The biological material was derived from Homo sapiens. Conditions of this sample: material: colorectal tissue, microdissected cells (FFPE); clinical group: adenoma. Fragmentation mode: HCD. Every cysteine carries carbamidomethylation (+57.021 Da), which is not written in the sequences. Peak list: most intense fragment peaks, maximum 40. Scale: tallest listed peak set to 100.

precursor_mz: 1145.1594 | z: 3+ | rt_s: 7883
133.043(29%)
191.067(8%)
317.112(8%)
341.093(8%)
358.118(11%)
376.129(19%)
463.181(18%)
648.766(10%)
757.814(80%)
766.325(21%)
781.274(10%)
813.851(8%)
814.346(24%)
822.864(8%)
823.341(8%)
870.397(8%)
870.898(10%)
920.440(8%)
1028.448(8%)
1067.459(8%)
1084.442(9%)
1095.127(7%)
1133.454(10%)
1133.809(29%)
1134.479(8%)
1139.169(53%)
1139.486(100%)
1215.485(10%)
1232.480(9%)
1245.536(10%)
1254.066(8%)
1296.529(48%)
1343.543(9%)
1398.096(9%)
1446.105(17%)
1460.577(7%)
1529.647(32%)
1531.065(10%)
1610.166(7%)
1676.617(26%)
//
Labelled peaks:
* 133.043 = imm(C(cam))
* 191.067 = y2
* 317.112 = y4-H2O
* 358.118 = b3-H2O
* 376.129 = b3
* 463.181 = y5
* 648.766 = y12++
* 757.814 = b14-NH3++
* 766.325 = b14++
* 781.274 = y8
* 813.851 = b15-H2O++
* 814.346 = b15-NH3++
* 822.864 = b15++
* 870.397 = b16-H2O++
* 870.898 = b16-NH3++
* 1028.448 = y19-H2O++
* 1084.442 = y10
* 1133.454 = b10
* 1139.169 = p-H2O+++
* 1139.486 = p-NH3+++
* 1215.485 = b11-NH3
* 1296.529 = y12
* 1343.543 = b12-NH3
* 1529.647 = y28++
* 1676.617 = y15
ID: QSCPAGERCSVQNGLLGCYPDRFGTCQGSGD (good, 90%)
Precursor mass error: +6.5 ppm
Intensity explained: 79%
Observed mass: 3432.456 Da
Order not shown by the fragments: Q1-C3, P4-S10, V11-G14, G17-Y19, P20-D21, R22-F23, G24-C26, Q27-S29, G30-D31